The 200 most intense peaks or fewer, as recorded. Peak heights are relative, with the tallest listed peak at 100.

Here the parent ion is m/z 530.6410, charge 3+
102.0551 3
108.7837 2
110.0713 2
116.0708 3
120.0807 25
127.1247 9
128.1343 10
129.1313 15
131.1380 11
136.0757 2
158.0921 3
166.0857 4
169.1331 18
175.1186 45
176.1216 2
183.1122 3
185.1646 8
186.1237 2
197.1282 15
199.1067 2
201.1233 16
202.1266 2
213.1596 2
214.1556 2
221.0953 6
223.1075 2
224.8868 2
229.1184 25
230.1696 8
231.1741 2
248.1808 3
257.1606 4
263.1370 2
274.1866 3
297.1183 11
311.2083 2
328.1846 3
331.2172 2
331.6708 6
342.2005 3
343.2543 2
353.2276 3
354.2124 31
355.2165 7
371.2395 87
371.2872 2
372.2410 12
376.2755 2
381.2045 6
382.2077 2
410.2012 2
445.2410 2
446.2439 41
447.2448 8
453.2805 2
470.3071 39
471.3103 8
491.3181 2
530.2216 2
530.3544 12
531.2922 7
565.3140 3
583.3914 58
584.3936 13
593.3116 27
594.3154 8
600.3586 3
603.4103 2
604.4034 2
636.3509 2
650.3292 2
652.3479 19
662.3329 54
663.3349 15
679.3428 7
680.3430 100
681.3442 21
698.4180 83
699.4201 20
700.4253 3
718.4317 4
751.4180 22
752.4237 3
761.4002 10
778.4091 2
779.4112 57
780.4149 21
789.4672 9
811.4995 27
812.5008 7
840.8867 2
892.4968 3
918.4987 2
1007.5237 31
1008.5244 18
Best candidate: (tmt)-TDFSVLDLVPVR
Reliability: high
Modified residues: a TMT 6/10/11-plex tag on the N-terminus
Error: -1.0 ppm
Explained intensity: 89%
Residues the ladder does not order: none
Assigned peaks:
m/z 120.0807: F immonium
m/z 127.1247: reporter ion
m/z 128.1343: reporter ion
m/z 129.1313: reporter ion
m/z 131.1380: reporter ion
m/z 158.0921: y1-NH3
m/z 169.1331: VP-CO internal
m/z 175.1186: y1
m/z 176.1216: y1 isotope
m/z 185.1646: VL-CO internal
m/z 186.1237: y3++
m/z 197.1282: VP internal
m/z 201.1233: LD-CO internal
m/z 202.1266: LD-CO internal isotope
m/z 213.1596: VL internal
m/z 229.1184: LD internal
m/z 230.1696: whole tag
m/z 231.1741: whole tag isotope
m/z 257.1606: y2-NH3
m/z 274.1866: y2
m/z 328.1846: VLD internal
m/z 331.2172: b1
m/z 342.2005: LDL internal
m/z 353.2276: y3-H2O
m/z 354.2124: y3-NH3
m/z 355.2165: y3-NH3 isotope
m/z 371.2395: y3
m/z 372.2410: y3 isotope
m/z 446.2439: b2
m/z 447.2448: b2 isotope
m/z 453.2805: y4-NH3
m/z 470.3071: y4
m/z 471.3103: y4 isotope
m/z 565.3140: a3
m/z 583.3914: y5
m/z 584.3936: y5 isotope
m/z 593.3116: b3
m/z 594.3154: b3 isotope
m/z 652.3479: a4
m/z 662.3329: b4-H2O
m/z 663.3349: b4-H2O isotope
m/z 680.3430: b4
m/z 681.3442: b4 isotope
m/z 698.4180: y6
m/z 699.4201: y6 isotope
m/z 700.4253: y6 2nd isotope
m/z 751.4180: a5
m/z 752.4237: a5 isotope
m/z 761.4002: b5-H2O
m/z 779.4112: b5
m/z 780.4149: b5 isotope
m/z 811.4995: y7
m/z 812.5008: y7 isotope
m/z 892.4968: b6
m/z 1007.5237: b7
m/z 1008.5244: b7 isotope

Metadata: Sample: Qipengyuania flava. The protease here was trypsin. Measured on Q Exactive Plus (HCD).